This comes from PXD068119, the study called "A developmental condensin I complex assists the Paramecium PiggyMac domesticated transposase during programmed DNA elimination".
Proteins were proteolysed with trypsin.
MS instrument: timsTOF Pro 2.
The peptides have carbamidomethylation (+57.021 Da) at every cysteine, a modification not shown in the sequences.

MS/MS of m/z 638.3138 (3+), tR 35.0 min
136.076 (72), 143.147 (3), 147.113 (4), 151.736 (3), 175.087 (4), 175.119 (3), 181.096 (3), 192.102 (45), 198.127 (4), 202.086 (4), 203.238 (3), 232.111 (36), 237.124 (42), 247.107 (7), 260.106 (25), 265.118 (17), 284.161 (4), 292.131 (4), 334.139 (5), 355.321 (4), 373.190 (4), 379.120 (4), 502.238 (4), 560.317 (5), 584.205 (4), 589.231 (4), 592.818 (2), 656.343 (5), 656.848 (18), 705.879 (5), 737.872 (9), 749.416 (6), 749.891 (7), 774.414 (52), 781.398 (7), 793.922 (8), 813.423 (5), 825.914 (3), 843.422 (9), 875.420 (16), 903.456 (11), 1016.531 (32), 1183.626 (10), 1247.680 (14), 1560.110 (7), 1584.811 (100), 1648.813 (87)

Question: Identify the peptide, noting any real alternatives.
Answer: YTSSYQVDRPPIM(+15.99)PSR
Assignment confidence: 0.99

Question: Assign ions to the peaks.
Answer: 136.08 is imm. Y; 175.12 is y1+; 237.12 is a2+; 247.11 is b2-H2O+; 265.12 is b2+; 334.14 is b3-H2O+; 656.34 is y11++; 705.88 is y12-CH4SO++; 737.87 is y12++; 781.40 is y13++; 813.42 is y7+; 875.42 is y15++; 1183.63 is y10+; 1247.68 is y11-CH4SO+; 1584.81 is y14-CH4SO+; 1648.81 is y14+

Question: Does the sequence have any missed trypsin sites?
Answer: No missed cleavages.